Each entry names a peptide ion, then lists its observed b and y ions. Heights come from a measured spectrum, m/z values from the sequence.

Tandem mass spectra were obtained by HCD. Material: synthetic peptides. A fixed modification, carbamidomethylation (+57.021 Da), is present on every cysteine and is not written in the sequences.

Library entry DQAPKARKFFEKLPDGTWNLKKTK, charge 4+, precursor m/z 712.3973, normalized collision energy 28
147.113 -> 29 [y1]
244.093 -> 100 [b2]
248.160 -> 29 [y2]
315.130 -> 29 [b3]
376.255 -> 14 [y3]
538.317 -> 29 [y9 2+]
591.321 -> 14 [b15 3+]
644.356 -> 71 [y11 2+]
706.037 -> 43 [b18 3+]
731.477 -> 14 [y6]
764.946 -> 29 [y13 2+]
780.438 -> 57 [b13 2+]
844.820 -> 100 [y21 3+]
867.143 -> 14 [b22 3+]
868.499 -> 57 [y22 3+]
886.478 -> 29 [b15 2+]
1287.706 -> 14 [y11]

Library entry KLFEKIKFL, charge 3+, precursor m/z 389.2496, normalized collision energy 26
132.102 -> 57 [y1]
242.186 -> 24 [b2]
260.678 -> 8 [y4 2+]
279.170 -> 29 [y2]
324.726 -> 11 [y5 2+]
380.242 -> 5 [b6 2+]
389.255 -> 100 [b3]
407.265 -> 44 [y3]
444.289 -> 18 [b7 2+]
462.781 -> 46 [y7 2+]
517.823 -> 15 [b8 2+]
519.323 -> 81 [y8 2+]
520.349 -> 34 [y4]
646.392 -> 29 [b5]
648.444 -> 18 [y5]
759.476 -> 20 [b6]
777.487 -> 23 [y6]
924.555 -> 23 [y7]

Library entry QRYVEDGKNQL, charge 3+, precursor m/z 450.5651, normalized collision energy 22
132.102 -> 41 [y1]
224.619 -> 6 [b3 2+]
260.160 -> 56 [y2]
274.153 -> 21 [b4 2+]
285.167 -> 6 [b2]
337.677 -> 13 [y6 2+]
338.674 -> 60 [b5 2+]
374.203 -> 6 [y3]
396.188 -> 24 [b6 2+]
402.198 -> 6 [y7 2+]
448.230 -> 43 [b3]
545.767 -> 16 [b9 2+]
547.299 -> 70 [b4]
559.320 -> 41 [y5]
609.797 -> 88 [b10 2+]
611.315 -> 14 [y10 2+]
674.347 -> 100 [y6]
676.341 -> 35 [b5]
791.368 -> 7 [b6]
803.389 -> 34 [y7]

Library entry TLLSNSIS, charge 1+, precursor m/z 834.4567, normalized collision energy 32
215.139 -> 100 [b2]
219.134 -> 6 [y2]
328.223 -> 31 [b3]
415.255 -> 17 [b4]
507.241 -> 3 [y5]
529.298 -> 6 [b5]
616.330 -> 18 [b6]
620.325 -> 3 [y6]
729.414 -> 3 [b7]

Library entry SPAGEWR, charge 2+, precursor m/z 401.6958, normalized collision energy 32
175.119 -> 9 [y1]
185.092 -> 20 [b2]
256.129 -> 3 [b3]
358.180 -> 26 [y6 2+]
361.198 -> 34 [y2]
490.241 -> 4 [y3]
547.262 -> 50 [y4]
618.299 -> 100 [y5]
628.273 -> 2 [b6]
715.352 -> 9 [y6]

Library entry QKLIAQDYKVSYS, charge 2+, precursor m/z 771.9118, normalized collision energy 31
106.050 -> 2 [y1]
257.161 -> 25 [b2]
269.113 -> 34 [y2]
356.145 -> 11 [y3]
370.245 -> 100 [b3]
455.214 -> 6 [y4]
483.329 -> 23 [b4]
554.366 -> 9 [b5]
583.309 -> 25 [y5]
594.343 -> 10 [b10 2+]
637.859 -> 6 [b11 2+]
682.425 -> 5 [b6]
707.882 -> 8 [y12 2+]
719.390 -> 17 [b12 2+]
746.372 -> 26 [y6]
797.452 -> 8 [b7]
861.399 -> 17 [y7]
960.515 -> 17 [b8]
989.457 -> 15 [y8]
1060.495 -> 51 [y9]
1088.610 -> 10 [b9]
1173.579 -> 32 [y10]
1187.678 -> 7 [b10]
1274.710 -> 3 [b11]
1286.663 -> 28 [y11]

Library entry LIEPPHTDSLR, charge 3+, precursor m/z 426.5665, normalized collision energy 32
175.119 -> 18 [y1]
227.175 -> 16 [b2]
288.203 -> 3 [y2]
364.688 -> 54 [y6 2+]
375.235 -> 37 [y3]
413.214 -> 65 [y7 2+]
461.741 -> 100 [y8 2+]
490.262 -> 18 [y4]
591.310 -> 60 [y5]
728.369 -> 35 [y6]
825.421 -> 82 [y7]
922.474 -> 16 [y8]

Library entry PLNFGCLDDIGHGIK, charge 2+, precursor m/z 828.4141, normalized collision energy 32
147.113 -> 19 [y1]
211.144 -> 65 [b2]
260.197 -> 6 [y2]
317.218 -> 28 [y3]
325.187 -> 100 [b3]
454.277 -> 24 [y4]
472.255 -> 15 [b4]
484.264 -> 6 [y9 2+]
511.299 -> 38 [y5]
529.277 -> 12 [b5]
624.383 -> 50 [y6]
666.324 -> 6 [y12 2+]
698.819 -> 9 [b13 2+]
723.346 -> 13 [y13 2+]
739.410 -> 22 [y7]
779.888 -> 8 [y14 2+]
854.437 -> 28 [y8]
967.521 -> 21 [y9]
1127.551 -> 31 [y10]
1145.530 -> 5 [b10]
1184.573 -> 63 [y11]
1331.641 -> 29 [y12]
1445.684 -> 29 [y13]
1558.768 -> 6 [y14]

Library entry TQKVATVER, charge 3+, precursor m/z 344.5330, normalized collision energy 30
175.119 -> 76 [y1]
202.119 -> 7 [y3 2+]
230.114 -> 28 [b2]
304.162 -> 96 [y2]
358.208 -> 7 [b3]
401.743 -> 13 [y7 2+]
403.230 -> 100 [y3]
457.277 -> 26 [b4]
504.278 -> 90 [y4]
528.314 -> 6 [b5]
575.315 -> 85 [y5]
674.383 -> 69 [y6]

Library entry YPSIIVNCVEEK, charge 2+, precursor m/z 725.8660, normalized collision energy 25
147.113 -> 8 [y1]
261.123 -> 28 [b2]
276.155 -> 14 [y2]
348.155 -> 21 [b3]
405.198 -> 10 [y3]
461.239 -> 23 [b4]
495.750 -> 4 [y8 2+]
504.266 -> 4 [y4]
574.324 -> 21 [b5]
595.808 -> 3 [y10 2+]
644.334 -> 100 [y11 2+]
664.297 -> 11 [y5]
673.392 -> 10 [b6]
778.340 -> 44 [y6]
787.435 -> 3 [b7]
877.408 -> 67 [y7]
990.492 -> 92 [y8]
1046.534 -> 4 [b9]
1103.577 -> 19 [y9]
1175.577 -> 8 [b10]
1190.609 -> 56 [y10]
1287.661 -> 7 [y11]
1304.619 -> 3 [b11]

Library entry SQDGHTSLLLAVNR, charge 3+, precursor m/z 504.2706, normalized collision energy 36
175.119 -> 23 [y1]
216.098 -> 8 [b2]
289.162 -> 15 [y2]
357.146 -> 1 [b7 2+]
388.230 -> 40 [y3]
459.267 -> 100 [y4]
525.205 -> 8 [b5]
572.352 -> 86 [y5]
626.253 -> 7 [b6]
648.357 -> 1 [y12 2+]
685.436 -> 23 [y6]
713.285 -> 13 [b7]
798.520 -> 4 [y7]
826.369 -> 24 [b8]
885.552 -> 10 [y8]
939.453 -> 14 [b9]
986.599 -> 9 [y9]

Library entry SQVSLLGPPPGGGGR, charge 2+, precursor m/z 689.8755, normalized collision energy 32
216.098 -> 29 [b2]
315.166 -> 10 [b3]
347.685 -> 4 [y8 2+]
402.198 -> 6 [b4]
500.258 -> 4 [y6]
515.282 -> 4 [b5]
597.310 -> 7 [y7]
628.366 -> 2 [b6]
694.363 -> 71 [y8]
751.385 -> 100 [y9]
864.469 -> 42 [y10]
977.553 -> 9 [y11]
1064.585 -> 20 [y12]
1163.653 -> 7 [y13]

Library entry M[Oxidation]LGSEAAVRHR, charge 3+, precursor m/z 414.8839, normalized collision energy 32
175.119 -> 23 [y1]
261.127 -> 3 [b2]
312.178 -> 4 [y2]
319.696 -> 3 [y5 2+]
355.214 -> 19 [y6 2+]
419.736 -> 7 [y7 2+]
463.252 -> 11 [y8 2+]
466.237 -> 2 [b9 2+]
491.762 -> 100 [y9 2+]
548.305 -> 24 [y10 2+]
931.467 -> 2 [b9]